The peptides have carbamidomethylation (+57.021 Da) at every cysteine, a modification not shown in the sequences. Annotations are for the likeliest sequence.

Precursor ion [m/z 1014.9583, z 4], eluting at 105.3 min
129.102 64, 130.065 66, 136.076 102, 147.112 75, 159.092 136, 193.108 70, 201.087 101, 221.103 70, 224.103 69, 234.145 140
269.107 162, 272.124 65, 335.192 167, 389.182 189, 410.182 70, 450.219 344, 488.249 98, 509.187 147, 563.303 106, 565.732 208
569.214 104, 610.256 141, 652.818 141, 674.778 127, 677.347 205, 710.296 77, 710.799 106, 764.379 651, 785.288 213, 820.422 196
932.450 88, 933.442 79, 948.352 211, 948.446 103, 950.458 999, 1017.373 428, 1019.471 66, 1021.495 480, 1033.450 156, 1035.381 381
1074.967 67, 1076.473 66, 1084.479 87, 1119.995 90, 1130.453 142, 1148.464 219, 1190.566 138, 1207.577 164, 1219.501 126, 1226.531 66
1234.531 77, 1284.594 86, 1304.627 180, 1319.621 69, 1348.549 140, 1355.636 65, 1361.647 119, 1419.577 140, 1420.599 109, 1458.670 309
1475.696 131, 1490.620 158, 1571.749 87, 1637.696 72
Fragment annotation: y1 +K at 147.112, y2 +S at 234.145, y3 +T at 335.192, y4 +D at 450.219, y5 +I at 563.303, y6 +N at 677.347, y7 +S at 764.379, y8 +W at 950.458, y9 +A at 1021.495, y10 +W at 1207.577, y11 +P at 1304.627, y11²⁺ at 652.818, y12 +G at 1361.647, y13 +N[Ammonia-loss] at 1458.670, y14 +I at 1571.749, y24²⁺ at 1319.621, b2 +HM at 269.107, b5 +NAD at 569.214, b7 +TD at 785.288, b8 +Y at 948.352, b9 +S at 1035.381, b10 +I at 1148.464, b11 +A at 1219.501, b11²⁺ at 610.256, b12 +E at 1348.549, b12²⁺ at 674.778, b13 +A at 1419.577, b13²⁺ at 710.296, b14 +A at 1490.620, b15 +F at 1637.696, b19²⁺ at 1033.450, y1-H2O at 129.102, y8-H2O at 932.450, b9-H2O at 1017.373, b9-H2O²⁺ at 509.187, b10-H2O at 1130.453, b10-H2O²⁺ at 565.732, b20-H2O²⁺ at 1074.967, b23-H2O²⁺ at 1234.531, internal AE at 201.087, internal AEA at 272.124, Imm-Y at 136.076, b13²⁺+i at 710.799
Proposed peptide: HMNADTDYSIAEAAFNKGETAM[Oxidation]TIN[Ammonia-loss]GPWAWSNIDTSK
P(correct): 0.65
Precursor neutral mass: 4055.804 Da

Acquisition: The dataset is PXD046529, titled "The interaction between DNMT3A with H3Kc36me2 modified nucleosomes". The sample analysed here came from Homo sapiens. The sample: material: recombinant DNMT3A1 (1-427) in complex with H3Kc36me2 nucleosomes; treatment: EDC/sulfo-NHS cross-linking; extract: gel bands above DNMT3A1 1-427, tryptic digest. Enzyme: trypsin. Source instrument: Orbitrap Fusion Lumos.